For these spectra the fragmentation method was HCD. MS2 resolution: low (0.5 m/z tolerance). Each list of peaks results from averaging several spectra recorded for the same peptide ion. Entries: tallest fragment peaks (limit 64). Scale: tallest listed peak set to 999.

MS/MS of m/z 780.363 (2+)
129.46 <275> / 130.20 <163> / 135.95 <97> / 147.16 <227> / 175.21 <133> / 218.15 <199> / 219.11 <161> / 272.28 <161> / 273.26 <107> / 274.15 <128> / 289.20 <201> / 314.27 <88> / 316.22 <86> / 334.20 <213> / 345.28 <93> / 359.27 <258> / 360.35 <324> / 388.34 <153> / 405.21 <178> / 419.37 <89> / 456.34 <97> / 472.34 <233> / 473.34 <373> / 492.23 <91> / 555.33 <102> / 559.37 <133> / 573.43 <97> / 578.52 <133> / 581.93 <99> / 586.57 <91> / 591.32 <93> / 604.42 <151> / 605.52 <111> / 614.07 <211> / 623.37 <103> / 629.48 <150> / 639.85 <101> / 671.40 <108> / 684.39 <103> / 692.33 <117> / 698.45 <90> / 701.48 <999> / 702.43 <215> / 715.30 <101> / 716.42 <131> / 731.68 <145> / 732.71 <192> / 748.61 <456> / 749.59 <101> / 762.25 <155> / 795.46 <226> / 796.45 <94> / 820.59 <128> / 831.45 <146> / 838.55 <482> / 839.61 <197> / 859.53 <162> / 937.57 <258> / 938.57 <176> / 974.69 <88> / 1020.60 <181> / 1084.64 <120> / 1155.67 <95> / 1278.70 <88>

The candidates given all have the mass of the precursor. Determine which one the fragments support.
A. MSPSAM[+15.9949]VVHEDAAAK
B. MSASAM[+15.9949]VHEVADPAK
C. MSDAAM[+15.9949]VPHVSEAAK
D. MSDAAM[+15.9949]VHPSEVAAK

D fits best. Series b and y, matched ions: 9 for A, 7 for B, 17 for C and 21 for D.

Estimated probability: 99%
Ion assignments:
147.16,y1
218.15,y2
289.20,y3
388.34,y4
604.42,y6
701.48,y7
838.55,y8
937.57,y9
1084.64,y10
1155.67,y11
578.52,y11++
614.07,y12++
671.40,y13++
219.11,b2
334.20,b3
405.21,b4
623.37,b6
859.53,b8
684.39,y7-NH3
316.22,b3-H2O
831.45,a8
702.43,y7 isotope
839.61,y8 isotope
938.57,y9 isotope